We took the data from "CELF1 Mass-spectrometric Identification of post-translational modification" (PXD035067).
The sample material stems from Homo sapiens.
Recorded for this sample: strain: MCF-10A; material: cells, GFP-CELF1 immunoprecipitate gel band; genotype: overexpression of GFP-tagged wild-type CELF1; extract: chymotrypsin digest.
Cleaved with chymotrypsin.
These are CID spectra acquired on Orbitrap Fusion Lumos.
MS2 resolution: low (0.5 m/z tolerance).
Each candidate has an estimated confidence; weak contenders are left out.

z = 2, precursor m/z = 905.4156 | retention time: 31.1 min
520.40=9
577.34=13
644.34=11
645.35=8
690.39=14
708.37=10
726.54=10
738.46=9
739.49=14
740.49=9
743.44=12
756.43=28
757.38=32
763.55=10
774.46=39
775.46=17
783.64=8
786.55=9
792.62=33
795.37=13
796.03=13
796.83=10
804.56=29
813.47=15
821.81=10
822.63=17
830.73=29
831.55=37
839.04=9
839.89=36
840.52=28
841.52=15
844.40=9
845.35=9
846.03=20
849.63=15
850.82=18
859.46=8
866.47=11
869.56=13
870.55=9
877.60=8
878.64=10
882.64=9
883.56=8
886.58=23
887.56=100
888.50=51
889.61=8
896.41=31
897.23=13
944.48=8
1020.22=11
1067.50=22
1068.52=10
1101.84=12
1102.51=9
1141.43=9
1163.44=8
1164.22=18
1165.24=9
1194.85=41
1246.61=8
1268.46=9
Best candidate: NGGLGSSGLSNGTGSTMEAL
Certainty: fairly confident, 90%
Theoretical neutral mass: 1808.8211 Da
Bond coverage: 4 of 19
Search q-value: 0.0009
Protein: CUGBP Elav-like family member 1 (CELF1, Q92879)
Residues: 340-359
Species: Homo sapiens
Peak annotations: 896.41 = parent-18^2; 1067.50 = y(11); 813.47 = b(10)-17; 743.44 = b(9); 866.47 = y(9); 1068.52 = y(11) iso1; 708.37 = y(7); 1102.51 = b(13); 1141.43 = b(14)-18; 944.48 = b(11); 1246.61 = b(15)